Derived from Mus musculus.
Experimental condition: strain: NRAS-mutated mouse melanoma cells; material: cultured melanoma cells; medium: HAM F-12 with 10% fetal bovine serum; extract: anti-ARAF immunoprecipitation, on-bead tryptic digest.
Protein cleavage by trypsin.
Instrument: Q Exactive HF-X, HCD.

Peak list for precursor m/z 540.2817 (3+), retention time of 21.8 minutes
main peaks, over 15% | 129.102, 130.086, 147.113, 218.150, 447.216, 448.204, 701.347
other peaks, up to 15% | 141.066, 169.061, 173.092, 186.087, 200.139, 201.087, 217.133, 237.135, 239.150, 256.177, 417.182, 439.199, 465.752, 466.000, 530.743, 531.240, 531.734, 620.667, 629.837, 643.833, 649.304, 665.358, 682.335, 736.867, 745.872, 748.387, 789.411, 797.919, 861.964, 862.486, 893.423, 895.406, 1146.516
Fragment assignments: y1+ 147.113, y2+ 218.150, y12++ 682.335, b2+ 256.177, b11++ 643.833, b12++ 701.347, b13++ 736.867, y1-H2O+ 129.102, y1-NH3+ 130.086, y2-H2O+ 200.139, y5-NH3+ 531.240, b2-NH3+ 239.150, internal NA 186.087
Top hit: VRPFNARETSQDAK
Posterior probability: 90%
Also possible: none
Formula: C68H111N23O23; Error: +0.6 ppm; Cleavages seen: 4 of 13; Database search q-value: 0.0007; Organism: Mus musculus; Residues whose order the peaks leave open: V1-R2, P3-Q11